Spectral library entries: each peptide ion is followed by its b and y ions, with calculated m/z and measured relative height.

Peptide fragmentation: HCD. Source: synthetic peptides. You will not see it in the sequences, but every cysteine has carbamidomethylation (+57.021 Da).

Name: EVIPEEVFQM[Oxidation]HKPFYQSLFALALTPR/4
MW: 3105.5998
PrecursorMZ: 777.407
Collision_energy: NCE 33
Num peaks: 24
175.119 120 y1
229.118 919 b2
272.172 200 y2
342.202 90 b3
373.219 280 y3
486.303 579 y4
557.341 999 y5
670.425 609 y6
741.462 579 y7
812.448 40 y14²⁺
864.427 20 b14²⁺
876.496 50 y15²⁺
888.530 649 y8
922.476 160 y23³⁺
945.025 20 y16²⁺
1001.614 90 y9
1018.543 30 y17²⁺
1082.572 30 y18²⁺
1088.646 180 y10
1110.046 20 b18²⁺
1156.106 30 y19²⁺
1216.705 80 y11
1379.768 20 y12
1623.889 120 y14

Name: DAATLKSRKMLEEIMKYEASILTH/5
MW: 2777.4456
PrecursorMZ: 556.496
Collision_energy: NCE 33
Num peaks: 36
156.077 999 y1
185.608 30 y3²⁺
187.071 350 b2
242.150 50 y4²⁺
257.124 460 y2
258.108 50 b3
285.666 20 y5²⁺
359.156 40 b4
370.208 519 y3
467.237 20 y8²⁺
483.293 130 y4
486.285 10 b9²⁺
531.285 60 y9²⁺
551.805 10 b10²⁺
570.325 150 y5
596.805 50 y10²⁺
608.348 40 b11²⁺
641.362 100 y6
653.347 30 y11²⁺
670.357 20 b17³⁺
672.869 30 b12²⁺
698.036 20 y17³⁺
713.371 40 b18³⁺
717.869 20 y12²⁺
727.047 20 y18³⁺
737.050 40 b19³⁺
737.390 150 b13²⁺
766.061 30 b20³⁺
769.745 40 y19³⁺
770.404 90 y7
793.932 80 b14²⁺
807.440 30 y20³⁺
859.452 90 b15²⁺
923.500 10 b16²⁺
933.468 50 y8
1061.563 10 y9

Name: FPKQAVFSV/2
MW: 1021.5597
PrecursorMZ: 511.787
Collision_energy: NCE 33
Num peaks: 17
118.086 330 y1
205.118 999 y2
245.128 70 b2
286.663 30 b5²⁺
336.197 50 b6²⁺
352.187 80 y3
373.223 140 b3
409.732 20 b7²⁺
438.253 60 y8²⁺
453.248 20 b8²⁺
501.282 100 b4
572.319 290 b5
671.388 749 b6
778.446 70 y7
818.456 330 b7
875.499 90 y8
905.488 130 b8

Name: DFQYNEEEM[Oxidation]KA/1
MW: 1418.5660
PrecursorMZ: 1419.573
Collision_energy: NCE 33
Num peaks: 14
218.150 300 y2
263.103 330 b2
365.185 400 y3
391.161 999 b3
494.228 230 y4
554.225 310 b4
623.271 260 y5
668.267 120 b5
752.313 140 y6
797.310 310 b6
866.356 120 y7
926.353 100 b7
1029.419 40 y8
1055.395 50 b8

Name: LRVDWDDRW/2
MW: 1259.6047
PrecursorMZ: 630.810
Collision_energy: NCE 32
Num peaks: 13
205.097 210 y1
270.192 90 b2
361.198 410 y2
476.225 759 y3
484.288 509 b4
528.765 200 b8²⁺
591.252 70 y4
670.367 70 b5
777.331 360 y5
785.394 999 b6
892.358 180 y6
900.421 400 b7
991.427 280 y7

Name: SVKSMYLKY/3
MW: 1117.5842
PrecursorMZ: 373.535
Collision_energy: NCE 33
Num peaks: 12
182.081 260 y1
187.108 200 b2
310.176 999 y2
315.203 150 b3
402.235 480 b4
423.260 330 y3
466.749 60 y7²⁺
533.275 130 b5
586.324 150 y4
717.364 20 y5
804.396 90 y6
932.491 20 y7

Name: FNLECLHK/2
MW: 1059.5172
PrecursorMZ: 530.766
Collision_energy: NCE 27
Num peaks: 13
147.113 160 y1
262.119 939 b2
284.172 190 y2
375.203 120 b3
397.256 60 y3
400.210 170 y6²⁺
457.232 390 y7²⁺
504.245 40 b4
557.286 280 y4
686.329 569 y5
777.360 10 b6
799.413 999 y6
913.456 290 y7

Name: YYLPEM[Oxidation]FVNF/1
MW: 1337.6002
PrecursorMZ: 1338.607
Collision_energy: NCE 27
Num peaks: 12
280.129 20 y2
327.134 100 b2
379.198 10 y3
440.218 50 b3
666.313 30 b5
673.301 60 y5
813.349 90 b6
899.397 999 y7
960.417 140 b7
1012.481 250 y8
1059.486 150 b8
1173.529 40 b9

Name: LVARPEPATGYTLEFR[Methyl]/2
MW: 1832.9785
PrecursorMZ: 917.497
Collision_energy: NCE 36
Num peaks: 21
189.135 629 y1
213.160 380 b2
284.197 50 b3
336.203 999 y2
440.298 519 b4
578.330 50 y4
628.835 40 b12²⁺
666.393 539 b6
775.902 50 y13²⁺
811.420 40 y14²⁺
899.462 110 y7
935.531 110 b9
992.552 230 b10
1000.510 120 y8
1155.616 120 b11
1168.600 559 y10
1256.663 150 b12
1297.642 50 y11
1369.747 50 b13
1394.695 649 y12
1498.790 450 b14

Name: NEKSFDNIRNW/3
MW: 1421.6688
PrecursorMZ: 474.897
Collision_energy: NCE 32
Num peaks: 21
205.097 120 y1
244.093 90 b2
294.666 20 y4²⁺
319.140 60 y2
361.161 10 b6²⁺
372.188 30 b3
459.220 70 b4
475.241 999 y3
552.775 40 b9²⁺
588.325 350 y4
590.299 100 y9²⁺
606.288 40 b5
609.797 40 b10²⁺
654.820 20 y10²⁺
702.368 290 y5
721.315 110 b6
817.395 120 y6
835.358 60 b7
948.442 10 b8
964.464 50 y7
1051.496 110 y8